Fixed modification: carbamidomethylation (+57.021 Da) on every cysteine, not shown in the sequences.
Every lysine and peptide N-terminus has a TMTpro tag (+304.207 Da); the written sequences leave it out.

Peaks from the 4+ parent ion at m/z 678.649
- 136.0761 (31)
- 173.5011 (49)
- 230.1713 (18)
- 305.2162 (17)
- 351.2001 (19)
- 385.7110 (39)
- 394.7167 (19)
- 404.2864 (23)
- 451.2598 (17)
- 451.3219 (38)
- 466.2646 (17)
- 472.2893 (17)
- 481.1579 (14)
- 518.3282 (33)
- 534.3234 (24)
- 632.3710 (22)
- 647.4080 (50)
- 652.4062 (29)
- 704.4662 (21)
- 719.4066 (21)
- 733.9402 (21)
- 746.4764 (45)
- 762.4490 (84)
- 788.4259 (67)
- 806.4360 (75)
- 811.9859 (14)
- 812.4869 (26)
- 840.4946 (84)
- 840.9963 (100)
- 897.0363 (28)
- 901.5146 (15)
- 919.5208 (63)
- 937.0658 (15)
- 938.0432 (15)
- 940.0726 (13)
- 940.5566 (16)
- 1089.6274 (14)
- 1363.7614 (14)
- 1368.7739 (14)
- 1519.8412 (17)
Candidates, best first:
1. VNNSSLIGVGYTQTLRPGVK (99%)
Mods: only the fixed ones; Formula: C108[13C]14H205N29[15N]4O35; Bond coverage: 13 of 19; Protein match: Non-selective voltage-gated ion channel VDAC2 (Vdac2, Q60930); Protein positions: 249-268; Protein's organism: Mus musculus; Measured neutral mass: 2710.567 Da
Peak labels:
- 136.0761 (31) <immonium Y>
- 173.5011 (49) <?>
- 230.1713 (18) <?>
- 305.2162 (17) <cleaved tag>
- 351.2001 (19) <?>
- 385.7110 (39) <?>
- 394.7167 (19) <?>
- 404.2864 (23) <b1>
- 451.2598 (17) <?>
- 451.3219 (38) <y1>
- 466.2646 (17) <?>
- 472.2893 (17) <?>
- 481.1579 (14) <?>
- 518.3282 (33) <b2>
- 534.3234 (24) <?>
- 632.3710 (22) <b3>
- 647.4080 (50) <?>
- 652.4062 (29) <y9^2>
- 704.4662 (21) <y4>
- 719.4066 (21) <b4>
- 733.9402 (21) <y10^2>
- 746.4764 (45) <?>
- 762.4490 (84) <y11^2>
- 788.4259 (67) <b5-H2O>
- 806.4360 (75) <b5>
- 811.9859 (14) <y12^2>
- 812.4869 (26) <y12^2 13C>
- 840.4946 (84) <y13^2>
- 840.9963 (100) <y13^2 13C>
- 897.0363 (28) <y14^2>
- 901.5146 (15) <b6-H2O>
- 919.5208 (63) <b6>
- 937.0658 (15) <?>
- 938.0432 (15) <?>
- 940.0726 (13) <?>
- 940.5566 (16) <?>
- 1089.6274 (14) <b8>
- 1363.7614 (14) <?>
- 1368.7739 (14) <?>
- 1519.8412 (17) <?>

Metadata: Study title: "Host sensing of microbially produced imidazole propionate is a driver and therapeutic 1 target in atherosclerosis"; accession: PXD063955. Organism: Mus musculus. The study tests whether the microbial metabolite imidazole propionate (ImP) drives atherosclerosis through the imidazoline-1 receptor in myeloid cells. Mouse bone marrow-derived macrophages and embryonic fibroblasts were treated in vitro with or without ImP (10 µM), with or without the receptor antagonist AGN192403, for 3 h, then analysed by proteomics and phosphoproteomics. Digestion protease: trypsin. MS/MS on Orbitrap Fusion, fragmentation by HCD.